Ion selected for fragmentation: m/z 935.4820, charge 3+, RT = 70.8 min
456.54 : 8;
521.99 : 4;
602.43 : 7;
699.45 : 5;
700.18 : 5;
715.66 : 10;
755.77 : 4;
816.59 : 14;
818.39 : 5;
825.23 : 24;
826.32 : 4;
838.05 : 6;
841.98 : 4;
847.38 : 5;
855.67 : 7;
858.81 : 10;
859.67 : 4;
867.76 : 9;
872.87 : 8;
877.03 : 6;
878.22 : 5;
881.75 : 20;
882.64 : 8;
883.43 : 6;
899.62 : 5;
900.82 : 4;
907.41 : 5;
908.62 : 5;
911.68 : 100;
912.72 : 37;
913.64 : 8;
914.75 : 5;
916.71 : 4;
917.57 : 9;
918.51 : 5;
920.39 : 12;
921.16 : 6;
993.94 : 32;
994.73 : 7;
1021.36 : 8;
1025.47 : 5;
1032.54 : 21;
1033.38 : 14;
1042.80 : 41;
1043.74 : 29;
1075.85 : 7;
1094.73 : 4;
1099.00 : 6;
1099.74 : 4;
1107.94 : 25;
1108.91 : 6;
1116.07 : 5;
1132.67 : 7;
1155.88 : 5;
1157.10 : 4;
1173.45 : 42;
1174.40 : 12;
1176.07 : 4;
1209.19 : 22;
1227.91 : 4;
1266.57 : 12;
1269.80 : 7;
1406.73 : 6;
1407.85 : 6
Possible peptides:
#1 TGNDAMEVFEQ(deam)ALKNIMPVLEVKAR, high
Mods: deamidation on Q11; Elemental formula: C122H202N32O39S2; Calculated mass: 2803.4248 Da; Matched intensity: 45%; Cleavages seen: 10 of 24; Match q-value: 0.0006; Taxon: Bacillus subtilis; Observed mass: 2803.424 Da; Residues the ladder does not order: T1-D4, M6-V8, F9-E10, Q11-K14, P18-V19, E21-R25
Peak assignments:
y8++ or y4-NH3 456.54
y5 602.43
y6 715.66
b15-H2O++ 816.59
b8 818.39
y8 911.68
y8 iso1 912.72
y17++ 993.94
y9 1042.80
b10 1094.73
y10 1155.88
y20++ 1173.45
y21++ 1209.19
y11 1269.80

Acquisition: The sample was sourced from Bacillus subtilis subsp. subtilis str. 168. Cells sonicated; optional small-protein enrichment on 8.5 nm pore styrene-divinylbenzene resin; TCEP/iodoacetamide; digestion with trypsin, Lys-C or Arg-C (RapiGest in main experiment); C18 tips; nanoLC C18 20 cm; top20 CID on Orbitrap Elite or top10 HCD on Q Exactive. Recorded for this sample: strain: 168 trp+; material: cells (intracellular proteins); extract: Arg-C digest; method: LTQ Orbitrap Elite, CID. Protease used: trypsin. Fragment ions were generated by CID. Fragment tolerance: 0.5 m/z.